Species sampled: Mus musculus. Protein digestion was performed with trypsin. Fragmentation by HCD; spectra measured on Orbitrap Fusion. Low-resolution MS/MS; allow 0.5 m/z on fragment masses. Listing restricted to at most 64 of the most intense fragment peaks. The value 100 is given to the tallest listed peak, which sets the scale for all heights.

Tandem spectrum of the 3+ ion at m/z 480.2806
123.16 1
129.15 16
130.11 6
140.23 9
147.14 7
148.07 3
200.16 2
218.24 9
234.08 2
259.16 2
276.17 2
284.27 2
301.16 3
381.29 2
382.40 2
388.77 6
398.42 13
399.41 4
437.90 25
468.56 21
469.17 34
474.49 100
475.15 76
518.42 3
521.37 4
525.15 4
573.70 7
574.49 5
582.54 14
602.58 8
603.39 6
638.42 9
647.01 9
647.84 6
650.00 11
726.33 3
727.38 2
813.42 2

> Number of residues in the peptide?
Its length is 12 residues.

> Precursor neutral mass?
The neutral mass is 1437.820 Da, from (m/z − 1.00728) × 3.

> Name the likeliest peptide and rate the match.
RELAPLQELIEK
Estimated probability: 99%

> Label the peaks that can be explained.
474.49  parent-H2O 3+
469.17  b8 2+
129.15  a1 or y1-H2O
582.54  b10 2+
647.01  b11 2+
147.14  y1
259.16  y2-NH3

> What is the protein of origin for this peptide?
MOB kinase activator 1A (Mob1a, Q921Y0), residues 199 to 210; the same sequence is also encoded elsewhere (other genes: 1).

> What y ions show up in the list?
y1.